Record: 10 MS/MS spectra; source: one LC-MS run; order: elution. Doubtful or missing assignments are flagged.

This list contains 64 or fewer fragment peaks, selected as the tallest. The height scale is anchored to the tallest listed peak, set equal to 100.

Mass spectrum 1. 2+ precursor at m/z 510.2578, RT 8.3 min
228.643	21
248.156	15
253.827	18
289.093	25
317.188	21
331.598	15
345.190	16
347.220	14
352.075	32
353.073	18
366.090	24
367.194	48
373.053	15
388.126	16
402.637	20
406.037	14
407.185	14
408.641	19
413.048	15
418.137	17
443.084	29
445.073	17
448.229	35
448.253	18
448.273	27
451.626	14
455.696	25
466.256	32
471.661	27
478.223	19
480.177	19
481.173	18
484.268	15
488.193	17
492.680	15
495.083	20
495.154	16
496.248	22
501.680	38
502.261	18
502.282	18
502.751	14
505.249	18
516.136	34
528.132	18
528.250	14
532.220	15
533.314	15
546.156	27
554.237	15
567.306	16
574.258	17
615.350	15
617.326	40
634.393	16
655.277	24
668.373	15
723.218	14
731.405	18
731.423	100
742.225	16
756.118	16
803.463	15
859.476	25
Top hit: C[Carbamidomethyl]GAPSVTVTK (50%); anything else (50%)
Ion assignments: 248.156 y2, 289.093 b3, 347.220 y3, 448.273 y4, 554.237 b6-H2O, 655.277 b7-H2O, 731.423 y7, 859.476 y9

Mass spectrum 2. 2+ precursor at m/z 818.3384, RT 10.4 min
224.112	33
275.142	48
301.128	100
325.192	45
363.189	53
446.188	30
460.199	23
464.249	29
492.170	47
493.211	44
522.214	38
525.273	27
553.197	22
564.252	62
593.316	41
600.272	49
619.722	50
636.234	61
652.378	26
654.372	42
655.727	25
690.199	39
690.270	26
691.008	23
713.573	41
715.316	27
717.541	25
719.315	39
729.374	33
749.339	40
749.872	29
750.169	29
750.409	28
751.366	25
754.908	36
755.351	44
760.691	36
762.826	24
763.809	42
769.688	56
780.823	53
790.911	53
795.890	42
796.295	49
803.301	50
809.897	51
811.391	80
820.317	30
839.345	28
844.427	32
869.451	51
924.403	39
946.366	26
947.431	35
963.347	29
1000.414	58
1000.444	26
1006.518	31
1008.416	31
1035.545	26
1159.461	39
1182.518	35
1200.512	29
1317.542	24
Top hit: HYGYN[Deamidated]SYSVSNSEK (45%); anything else (55%)
Ion assignments: 301.128 b2, 363.189 y3, 460.199 y4-NH3, 564.252 y5, 636.234 b5, 1000.444 y9, 1159.461 b10, 1317.542 y12-H2O

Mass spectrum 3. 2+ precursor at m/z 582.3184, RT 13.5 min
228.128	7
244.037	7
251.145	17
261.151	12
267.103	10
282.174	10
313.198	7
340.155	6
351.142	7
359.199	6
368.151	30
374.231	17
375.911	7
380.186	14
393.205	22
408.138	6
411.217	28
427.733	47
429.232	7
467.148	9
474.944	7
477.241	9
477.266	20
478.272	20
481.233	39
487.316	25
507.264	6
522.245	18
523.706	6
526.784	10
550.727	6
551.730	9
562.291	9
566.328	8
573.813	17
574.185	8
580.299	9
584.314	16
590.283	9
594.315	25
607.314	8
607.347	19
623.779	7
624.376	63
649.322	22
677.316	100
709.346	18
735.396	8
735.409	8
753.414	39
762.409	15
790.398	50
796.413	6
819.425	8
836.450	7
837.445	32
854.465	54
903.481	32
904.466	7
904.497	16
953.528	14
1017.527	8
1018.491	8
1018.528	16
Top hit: [Glu->pyro-Glu]-EVVTEHLINK (75%); anything else (25%)
Ion assignments: 251.145 int HL, 261.151 y2, 267.103 int EH, 282.174 a3, 368.151 int TEH, 374.231 y3, 380.186 int EHL, 393.205 b4-H2O, 411.217 b4, 427.733 y7^2+, 477.266 y8^2+, 478.272 int HLIN, 481.233 int TEHL, 487.316 y4, 522.245 b5-H2O, 607.347 y5-NH3, 624.376 y5, 649.322 a6, 677.316 b6, 735.409 y6-H2O, 753.414 y6, 762.409 a7, 790.398 b7, 836.450 y7-H2O, 854.465 y7, 903.481 b8, 953.528 y8, 1017.527 b9

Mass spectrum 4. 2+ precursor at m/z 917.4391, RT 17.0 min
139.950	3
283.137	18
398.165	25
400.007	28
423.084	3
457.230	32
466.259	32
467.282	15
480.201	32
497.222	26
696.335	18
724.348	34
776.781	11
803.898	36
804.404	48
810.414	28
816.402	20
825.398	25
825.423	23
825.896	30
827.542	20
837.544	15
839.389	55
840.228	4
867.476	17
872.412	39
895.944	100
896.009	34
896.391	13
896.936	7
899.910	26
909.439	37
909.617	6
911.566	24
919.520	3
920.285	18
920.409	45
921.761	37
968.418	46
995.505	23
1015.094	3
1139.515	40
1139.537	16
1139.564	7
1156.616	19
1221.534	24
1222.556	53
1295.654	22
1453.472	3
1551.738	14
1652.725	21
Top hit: GQPDVVVK[Carbamyl]EDEEYKR (40%); anything else (60%)
Ion assignments: 283.137 b3, 398.165 b4, 480.201 b5-NH3, 497.222 b5, 724.348 y5, 816.402 y13-NH3^2+, 839.389 y6, 968.418 y7, 995.505 b9, 1139.537 y8, 1222.556 b11-NH3, 1551.738 y12

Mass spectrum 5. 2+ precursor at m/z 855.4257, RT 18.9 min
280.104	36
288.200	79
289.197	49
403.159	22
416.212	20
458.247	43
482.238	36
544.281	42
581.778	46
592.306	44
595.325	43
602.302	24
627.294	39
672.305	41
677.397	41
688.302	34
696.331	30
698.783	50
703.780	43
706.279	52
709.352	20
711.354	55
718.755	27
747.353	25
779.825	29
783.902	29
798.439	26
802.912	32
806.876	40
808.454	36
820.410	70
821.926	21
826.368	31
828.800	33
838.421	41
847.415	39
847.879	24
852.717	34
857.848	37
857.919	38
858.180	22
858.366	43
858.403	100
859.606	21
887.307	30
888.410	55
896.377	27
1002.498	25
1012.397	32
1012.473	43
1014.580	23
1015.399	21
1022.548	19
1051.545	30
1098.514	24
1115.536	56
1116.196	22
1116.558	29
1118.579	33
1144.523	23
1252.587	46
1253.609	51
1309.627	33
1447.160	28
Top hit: SGSIIHNLNNEQDIR (75%); anything else (25%)
Ion assignments: 288.200 y2, 581.778 b11-NH3^2+, 595.325 b6, 709.352 b7, 802.912 y14-H2O^2+, 888.410 y7, 1098.514 y9-NH3, 1115.536 y9, 1252.587 y10

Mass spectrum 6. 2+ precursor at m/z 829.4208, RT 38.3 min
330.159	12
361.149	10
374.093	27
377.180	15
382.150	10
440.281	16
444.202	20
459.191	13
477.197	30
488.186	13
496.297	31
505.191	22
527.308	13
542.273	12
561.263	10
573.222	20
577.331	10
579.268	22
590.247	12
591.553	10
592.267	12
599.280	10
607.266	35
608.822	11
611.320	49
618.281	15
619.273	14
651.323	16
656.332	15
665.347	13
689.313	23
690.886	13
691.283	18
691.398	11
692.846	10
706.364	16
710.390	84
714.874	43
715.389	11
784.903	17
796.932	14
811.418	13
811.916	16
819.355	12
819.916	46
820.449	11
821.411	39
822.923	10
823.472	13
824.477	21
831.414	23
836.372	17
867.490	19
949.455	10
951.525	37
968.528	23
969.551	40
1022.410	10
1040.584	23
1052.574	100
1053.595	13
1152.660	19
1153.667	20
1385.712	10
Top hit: none found

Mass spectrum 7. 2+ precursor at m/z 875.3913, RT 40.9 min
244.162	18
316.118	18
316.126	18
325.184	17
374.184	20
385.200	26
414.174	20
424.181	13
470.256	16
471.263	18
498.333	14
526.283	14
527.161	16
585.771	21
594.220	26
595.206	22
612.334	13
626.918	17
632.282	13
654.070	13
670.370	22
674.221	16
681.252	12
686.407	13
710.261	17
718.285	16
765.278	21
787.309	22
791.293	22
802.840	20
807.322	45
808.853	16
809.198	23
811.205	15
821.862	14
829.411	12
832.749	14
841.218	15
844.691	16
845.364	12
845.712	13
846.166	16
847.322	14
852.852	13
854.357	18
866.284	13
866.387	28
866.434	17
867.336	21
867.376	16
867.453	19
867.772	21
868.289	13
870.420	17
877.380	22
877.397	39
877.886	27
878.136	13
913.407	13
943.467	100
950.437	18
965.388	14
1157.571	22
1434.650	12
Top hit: WEYN[Deamidated]NVGTDLSPEPK (65%); WEYNN[Deamidated]VGTDLSPEPK (30%)
Too few site-determining ions to place the modification firmly.
Ion assignments for the first candidate: 244.162 y2, 316.126 b2, 470.256 y4, 594.220 b4, 670.370 y6, 807.322 b6, 847.322 b7-NH3, 866.387 parent-H2O^2+, 943.467 y9, 965.388 b8, 1434.650 y13

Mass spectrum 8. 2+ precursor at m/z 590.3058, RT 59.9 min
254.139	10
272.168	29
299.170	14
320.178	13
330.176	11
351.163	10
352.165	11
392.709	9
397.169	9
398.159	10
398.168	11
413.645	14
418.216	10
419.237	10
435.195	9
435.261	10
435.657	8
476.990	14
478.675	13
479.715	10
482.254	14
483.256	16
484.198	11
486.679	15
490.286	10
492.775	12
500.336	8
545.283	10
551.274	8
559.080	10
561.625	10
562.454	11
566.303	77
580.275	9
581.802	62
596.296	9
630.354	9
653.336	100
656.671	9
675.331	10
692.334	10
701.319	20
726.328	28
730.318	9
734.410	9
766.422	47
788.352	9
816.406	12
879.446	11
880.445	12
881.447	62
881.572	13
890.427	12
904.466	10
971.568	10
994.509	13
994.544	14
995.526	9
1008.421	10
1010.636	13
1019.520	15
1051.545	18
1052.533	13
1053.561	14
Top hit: QGLDLSFFPR (99%)
Ion assignments: 272.168 y2, 299.170 b3, 397.169 b4-NH3, 419.237 y3, 566.303 y4, 581.802 parent-NH3^2+, 596.296 b6-H2O, 653.336 y5, 766.422 y6, 881.447 y7, 890.427 b8-H2O, 994.544 y8, 1051.545 y9

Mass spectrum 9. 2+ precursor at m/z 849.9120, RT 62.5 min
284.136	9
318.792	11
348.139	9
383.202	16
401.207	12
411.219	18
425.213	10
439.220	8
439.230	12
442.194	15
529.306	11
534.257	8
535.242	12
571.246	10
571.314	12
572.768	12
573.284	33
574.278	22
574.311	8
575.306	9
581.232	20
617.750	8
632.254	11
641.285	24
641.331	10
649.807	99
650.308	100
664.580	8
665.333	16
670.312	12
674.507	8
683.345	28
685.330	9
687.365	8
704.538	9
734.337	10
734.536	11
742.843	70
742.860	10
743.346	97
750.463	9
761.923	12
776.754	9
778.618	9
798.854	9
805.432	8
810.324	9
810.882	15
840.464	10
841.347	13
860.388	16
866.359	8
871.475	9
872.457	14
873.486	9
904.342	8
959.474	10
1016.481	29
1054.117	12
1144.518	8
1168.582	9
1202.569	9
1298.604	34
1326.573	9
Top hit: LTWPGQGVYYDFPR (99%)
Ion assignments: 383.202 b3-H2O, 534.257 y4, 572.768 y9^2+, 641.285 y11-NH3^2+, 649.807 y11^2+, 650.308 y11^2+ isotope, 665.333 b6-H2O, 683.345 b6, 734.337 y12-NH3^2+, 742.860 y12^2+, 860.388 y6, 959.474 y7, 1016.481 y8, 1144.518 y9, 1298.604 y11

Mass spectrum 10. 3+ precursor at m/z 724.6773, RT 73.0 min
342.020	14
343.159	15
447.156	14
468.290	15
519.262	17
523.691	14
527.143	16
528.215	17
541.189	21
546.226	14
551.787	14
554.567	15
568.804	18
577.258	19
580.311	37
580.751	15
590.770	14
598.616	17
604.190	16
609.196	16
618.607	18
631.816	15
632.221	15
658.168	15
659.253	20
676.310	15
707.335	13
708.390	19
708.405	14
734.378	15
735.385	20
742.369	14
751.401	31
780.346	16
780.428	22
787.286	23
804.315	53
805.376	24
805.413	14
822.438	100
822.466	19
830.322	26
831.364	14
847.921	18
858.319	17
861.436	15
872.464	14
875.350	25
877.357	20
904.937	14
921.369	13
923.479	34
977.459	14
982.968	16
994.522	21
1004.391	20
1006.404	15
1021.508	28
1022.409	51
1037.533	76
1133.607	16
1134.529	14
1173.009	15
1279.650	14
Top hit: TAC[Carbamidomethyl]NVEEAFINTAK[Carbamyl]EIYR (90%)
Ion assignments: 343.159 int NVE, 447.156 b4, 519.262 y8^2+, 528.215 b5-H2O, 546.226 b5, 580.311 y4, 734.378 y5-NH3, 751.401 y5, 787.286 b7-NH3, 804.315 b7, 805.376 y13-NH3^2+, 805.413 y6-NH3, 822.438 y6, 858.319 b8-NH3, 875.350 b8, 923.479 y7, 1004.391 b9-H2O, 1022.409 b9, 1037.533 y8, 1133.607 y9-NH3, 1279.650 y10-H2O

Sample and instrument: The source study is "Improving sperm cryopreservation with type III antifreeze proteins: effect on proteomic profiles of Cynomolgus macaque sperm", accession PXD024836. Recorded for this sample: organism: Macaca fascicularis; material: sperm. Proteolytic enzyme: trypsin. Data acquired on timsTOF Pro.